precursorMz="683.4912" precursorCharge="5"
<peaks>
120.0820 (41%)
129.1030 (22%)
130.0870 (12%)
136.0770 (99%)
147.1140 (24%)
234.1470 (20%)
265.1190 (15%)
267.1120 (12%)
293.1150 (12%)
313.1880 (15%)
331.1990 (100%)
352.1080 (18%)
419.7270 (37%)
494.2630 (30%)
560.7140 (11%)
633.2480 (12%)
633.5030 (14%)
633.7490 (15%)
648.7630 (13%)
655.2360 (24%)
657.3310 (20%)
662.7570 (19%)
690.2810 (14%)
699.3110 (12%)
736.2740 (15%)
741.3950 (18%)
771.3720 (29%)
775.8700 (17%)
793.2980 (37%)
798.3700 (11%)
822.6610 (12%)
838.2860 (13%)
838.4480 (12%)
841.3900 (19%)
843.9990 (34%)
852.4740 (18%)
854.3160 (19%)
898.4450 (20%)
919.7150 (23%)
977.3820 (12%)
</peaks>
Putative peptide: C(pyrocam)AHHNNHHEGFM(ox)NFMHRDEEINYYPSK, 70%
Observed mass: 3412.420 Da
Annotation: immonium F = 120.0820, y1-H2O = 129.1030, y1-NH3 = 130.0870, immonium Y = 136.0770, y1 = 147.1140, y2 = 234.1470, int. HE = 267.1120, y3-H2O = 313.1880, y3 = 331.1990, b3 = 352.1080, y4 = 494.2630, b9(2+) = 560.7140, y5 = 657.3310, b11(2+) = 662.7570, b12(2+) = 736.2740, y6 = 771.3720, y12(2+) = 775.8700, b13(2+) = 793.2980, y13(2+) = 841.3900, b20(3+) = 843.9990, b7 = 854.3160, b22(3+) = 919.7150

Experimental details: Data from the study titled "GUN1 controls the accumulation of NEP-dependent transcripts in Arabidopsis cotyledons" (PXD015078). Taxon: Arabidopsis thaliana. Experimental condition: strain: Col-0; genotype: wild type; material: seedlings (cotyledons); treatment: lincomycin; time: 6 days after sowing; extract: soluble protein fraction. The proteins were cleaved with trypsin. Recorded on Q Exactive.